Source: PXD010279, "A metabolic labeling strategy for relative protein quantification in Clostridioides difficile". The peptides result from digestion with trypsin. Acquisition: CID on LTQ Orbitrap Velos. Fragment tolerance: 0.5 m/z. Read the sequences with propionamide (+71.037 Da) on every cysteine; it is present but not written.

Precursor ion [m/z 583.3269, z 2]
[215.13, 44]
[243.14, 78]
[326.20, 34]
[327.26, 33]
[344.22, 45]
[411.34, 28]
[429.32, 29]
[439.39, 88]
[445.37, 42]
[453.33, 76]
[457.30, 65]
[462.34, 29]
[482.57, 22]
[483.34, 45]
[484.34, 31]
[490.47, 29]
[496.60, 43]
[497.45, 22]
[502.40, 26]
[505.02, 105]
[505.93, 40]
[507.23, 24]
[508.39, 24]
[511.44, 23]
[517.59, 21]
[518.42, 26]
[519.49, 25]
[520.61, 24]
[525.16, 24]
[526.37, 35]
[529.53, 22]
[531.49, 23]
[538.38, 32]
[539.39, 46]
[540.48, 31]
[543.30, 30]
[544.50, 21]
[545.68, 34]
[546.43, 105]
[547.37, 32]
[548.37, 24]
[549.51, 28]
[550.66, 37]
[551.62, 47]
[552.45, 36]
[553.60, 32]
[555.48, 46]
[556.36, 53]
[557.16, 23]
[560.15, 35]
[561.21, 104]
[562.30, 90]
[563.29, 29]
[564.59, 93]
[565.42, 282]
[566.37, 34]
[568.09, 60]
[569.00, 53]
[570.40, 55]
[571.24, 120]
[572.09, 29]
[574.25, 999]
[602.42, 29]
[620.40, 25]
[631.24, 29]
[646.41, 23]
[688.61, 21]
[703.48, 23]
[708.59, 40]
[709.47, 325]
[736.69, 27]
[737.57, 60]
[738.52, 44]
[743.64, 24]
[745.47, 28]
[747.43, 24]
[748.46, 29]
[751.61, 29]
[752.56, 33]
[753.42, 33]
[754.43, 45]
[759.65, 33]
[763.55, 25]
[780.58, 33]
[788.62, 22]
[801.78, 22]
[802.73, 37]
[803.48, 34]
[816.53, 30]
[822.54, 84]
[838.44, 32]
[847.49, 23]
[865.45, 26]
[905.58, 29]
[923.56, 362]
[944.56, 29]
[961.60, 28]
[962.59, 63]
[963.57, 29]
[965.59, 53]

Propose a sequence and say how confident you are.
{"LETIYTIQGK": "almost certain, 99%"}

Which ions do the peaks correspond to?
b(2)+: 243.14
b(3)-H2O+: 326.20
b(3)+: 344.22
a(4)+: 429.32
b(4)-H2O+: 439.39
y(4)+: 445.37
b(4)+: 457.30
y(5)+: 546.43
y(5)+ 13C: 547.37
p-H2O++: 574.25
b(5)-H2O+: 602.42
b(5)+: 620.40
y(6)+: 709.47
b(7)-H2O+: 816.53
y(7)+: 822.54
y(8)-H2O+: 905.58
y(8)+: 923.56
b(8)-H2O+: 944.56
b(8)+: 962.59
b(8)+ 13C: 963.57

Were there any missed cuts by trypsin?
No missed cleavages.

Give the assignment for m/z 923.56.
m/z 923.56 is identified as y(8)+, representing the last 8 residues (TIYTIQGK), charge 1+.

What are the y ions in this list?
y4, y5, y6, y7 and y8.